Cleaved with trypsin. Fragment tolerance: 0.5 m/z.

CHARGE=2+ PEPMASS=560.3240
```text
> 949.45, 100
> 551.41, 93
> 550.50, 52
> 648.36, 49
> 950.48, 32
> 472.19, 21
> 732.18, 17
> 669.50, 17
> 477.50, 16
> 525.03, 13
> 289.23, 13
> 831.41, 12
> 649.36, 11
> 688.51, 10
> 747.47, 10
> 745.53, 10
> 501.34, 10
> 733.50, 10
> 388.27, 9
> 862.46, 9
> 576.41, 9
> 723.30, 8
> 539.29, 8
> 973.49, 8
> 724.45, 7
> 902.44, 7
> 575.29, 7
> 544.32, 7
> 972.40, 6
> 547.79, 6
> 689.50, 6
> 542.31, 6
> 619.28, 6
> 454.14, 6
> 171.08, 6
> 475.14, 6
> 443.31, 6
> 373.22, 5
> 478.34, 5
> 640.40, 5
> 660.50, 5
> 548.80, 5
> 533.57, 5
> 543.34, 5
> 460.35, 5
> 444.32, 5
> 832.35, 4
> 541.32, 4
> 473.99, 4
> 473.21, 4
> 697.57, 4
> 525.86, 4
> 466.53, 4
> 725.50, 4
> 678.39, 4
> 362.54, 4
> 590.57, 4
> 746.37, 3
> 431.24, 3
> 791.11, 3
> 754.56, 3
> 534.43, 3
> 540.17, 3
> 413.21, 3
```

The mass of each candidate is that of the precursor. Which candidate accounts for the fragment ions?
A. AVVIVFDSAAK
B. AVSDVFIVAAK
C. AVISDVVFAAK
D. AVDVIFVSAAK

B - AVSDVFIVAAK. b and y ions matched: 8 for A, 17 for B, 8 for C and 8 for D.

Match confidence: confident
Labelled peaks: y9 (949.45); precursor-H2O^2 (551.41); y6 (648.36); y9 isotope (950.48); b5 (472.19); y10^2 (525.03); y3 (289.23); b8 (831.41); y6 isotope (649.36); y7 (747.47); y5 (501.34); y4 (388.27); y8 (862.46); b10 (973.49); b9 (902.44); b6 (619.28); b5-H2O (454.14); b2 (171.08); b4 (373.22); b8 isotope (832.35); b5 isotope (473.21)